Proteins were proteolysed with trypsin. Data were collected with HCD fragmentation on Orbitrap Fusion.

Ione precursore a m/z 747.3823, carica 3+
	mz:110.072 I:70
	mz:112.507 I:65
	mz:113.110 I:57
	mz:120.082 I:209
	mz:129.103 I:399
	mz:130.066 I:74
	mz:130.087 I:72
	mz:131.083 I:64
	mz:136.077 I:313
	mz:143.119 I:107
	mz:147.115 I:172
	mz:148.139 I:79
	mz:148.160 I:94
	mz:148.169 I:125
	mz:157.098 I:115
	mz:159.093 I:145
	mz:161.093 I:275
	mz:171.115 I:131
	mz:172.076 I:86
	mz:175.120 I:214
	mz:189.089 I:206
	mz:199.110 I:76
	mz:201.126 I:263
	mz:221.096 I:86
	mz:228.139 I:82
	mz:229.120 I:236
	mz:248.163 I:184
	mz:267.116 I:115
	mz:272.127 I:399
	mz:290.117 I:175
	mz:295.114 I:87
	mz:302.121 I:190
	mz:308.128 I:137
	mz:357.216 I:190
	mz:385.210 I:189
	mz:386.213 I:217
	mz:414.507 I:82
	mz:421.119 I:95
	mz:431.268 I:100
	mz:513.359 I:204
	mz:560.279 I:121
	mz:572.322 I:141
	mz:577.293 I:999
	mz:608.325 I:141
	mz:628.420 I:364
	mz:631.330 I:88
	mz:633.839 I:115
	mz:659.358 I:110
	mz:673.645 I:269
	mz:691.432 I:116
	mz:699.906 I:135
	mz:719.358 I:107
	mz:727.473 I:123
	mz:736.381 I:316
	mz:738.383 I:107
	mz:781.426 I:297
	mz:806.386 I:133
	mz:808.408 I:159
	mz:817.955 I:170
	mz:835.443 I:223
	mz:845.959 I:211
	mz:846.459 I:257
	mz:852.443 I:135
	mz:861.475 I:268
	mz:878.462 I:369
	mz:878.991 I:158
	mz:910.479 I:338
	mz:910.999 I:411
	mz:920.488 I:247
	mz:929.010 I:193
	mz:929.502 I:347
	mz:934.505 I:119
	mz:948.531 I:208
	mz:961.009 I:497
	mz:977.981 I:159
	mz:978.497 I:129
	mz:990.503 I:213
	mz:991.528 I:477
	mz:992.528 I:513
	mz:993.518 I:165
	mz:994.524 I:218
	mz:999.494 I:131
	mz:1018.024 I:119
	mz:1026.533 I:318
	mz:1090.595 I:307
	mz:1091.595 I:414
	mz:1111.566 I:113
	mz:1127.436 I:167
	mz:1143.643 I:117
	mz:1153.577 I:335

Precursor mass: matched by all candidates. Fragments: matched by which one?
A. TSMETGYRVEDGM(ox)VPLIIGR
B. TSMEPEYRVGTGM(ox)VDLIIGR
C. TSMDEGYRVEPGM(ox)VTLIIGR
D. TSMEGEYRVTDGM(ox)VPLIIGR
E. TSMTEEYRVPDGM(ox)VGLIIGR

Answer: E
Looking at matched b and y ions, we get 6 for A, 5 for B, 4 for C, 4 for D and 10 for E.

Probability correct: 99%
Labelled peaks: 136.077 imm(Y), 161.093 a2, 175.120 y1, 189.089 b2, 302.121 b3-H2O, 572.322 y11++, 628.420 y6, 699.906 y13++, 781.426 y14++, 845.959 y15++, 846.459 y15++ M+1, 910.479 y16++, 929.010 y17-CH4SO++, 961.009 y17++, 994.524 y18-CH4SO++, 1018.024 y18-NH3++, 1026.533 y18++, 1143.643 y11